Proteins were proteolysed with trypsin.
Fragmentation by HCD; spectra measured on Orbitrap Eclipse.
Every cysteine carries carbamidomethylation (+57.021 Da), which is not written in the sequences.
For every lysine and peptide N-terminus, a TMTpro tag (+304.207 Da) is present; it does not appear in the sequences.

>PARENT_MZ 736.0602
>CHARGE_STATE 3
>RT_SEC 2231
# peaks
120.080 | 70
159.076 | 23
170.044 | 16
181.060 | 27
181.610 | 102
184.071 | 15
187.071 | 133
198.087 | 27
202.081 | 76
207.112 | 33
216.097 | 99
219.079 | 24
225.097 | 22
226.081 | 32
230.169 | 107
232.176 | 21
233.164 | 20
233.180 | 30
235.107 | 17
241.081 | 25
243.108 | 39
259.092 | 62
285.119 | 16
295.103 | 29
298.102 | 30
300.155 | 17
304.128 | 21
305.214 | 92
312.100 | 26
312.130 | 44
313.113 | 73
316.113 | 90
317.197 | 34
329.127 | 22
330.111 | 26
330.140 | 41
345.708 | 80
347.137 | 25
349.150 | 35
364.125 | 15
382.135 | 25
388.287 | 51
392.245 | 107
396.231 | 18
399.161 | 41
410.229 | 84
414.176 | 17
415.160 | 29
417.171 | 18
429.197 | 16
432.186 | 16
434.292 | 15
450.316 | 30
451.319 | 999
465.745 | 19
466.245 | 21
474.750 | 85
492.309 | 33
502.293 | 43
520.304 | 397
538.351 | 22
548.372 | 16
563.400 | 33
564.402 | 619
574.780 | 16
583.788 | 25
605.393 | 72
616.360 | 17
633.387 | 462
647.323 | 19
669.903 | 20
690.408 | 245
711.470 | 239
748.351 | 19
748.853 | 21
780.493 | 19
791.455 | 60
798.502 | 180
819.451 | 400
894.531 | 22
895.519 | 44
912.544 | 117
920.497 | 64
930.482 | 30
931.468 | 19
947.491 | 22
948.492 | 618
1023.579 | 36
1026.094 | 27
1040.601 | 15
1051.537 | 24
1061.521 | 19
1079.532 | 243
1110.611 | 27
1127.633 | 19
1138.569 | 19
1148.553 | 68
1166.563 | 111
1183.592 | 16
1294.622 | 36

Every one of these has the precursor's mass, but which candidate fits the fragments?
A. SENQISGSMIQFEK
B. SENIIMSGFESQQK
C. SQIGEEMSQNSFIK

Which one? C, SQIGEEMSQNSFIK. Ion types: b and y; matched: 2 for A, 2 for B and 16 for C.

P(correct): 99%
Peaks accounted for: 120.080 immonium F, 159.076 int. GE-CO, 184.071 int. NS-H2O, 187.071 int. GE, 198.087 int. SQ-H2O, 202.081 int. NS, 207.112 int. SF-CO, 216.097 int. SQ, 219.079 int. MS, 235.107 int. SF, 241.081 int. EE-H2O, 243.108 int. QN, 259.092 int. EE, 298.102 int. GEE-H2O, 300.155 int. IGE, 305.214 tag ion, 312.130 int. SQN-H2O, 316.113 int. GEE, 329.127 int. MSQ-H2O, 330.140 int. SQN, 347.137 int. MSQ, 349.150 int. NSF, 392.245 b1, 417.171 int. SQNS, 429.197 int. IGEE, 434.292 y1-NH3, 451.319 y1, 492.309 a2, 502.293 b2-H2O, 520.304 b2, 564.402 y2, 605.393 a3, 616.360 b3-NH3, 633.387 b3, 690.408 b4, 711.470 y3, 780.493 y4-H2O, 791.455 a5, 798.502 y4, 819.451 b5, 894.531 y5-H2O, 895.519 y5-NH3, 912.544 y5, 920.497 a6, 930.482 b6-H2O, 931.468 b6-NH3, 948.492 b6, 1023.579 y6-NH3, 1040.601 y6, 1051.537 a7, 1061.521 b7-H2O, 1079.532 b7, 1110.611 y7-NH3, 1127.633 y7, 1138.569 a8, 1148.553 b8-H2O, 1166.563 b8, 1294.622 b9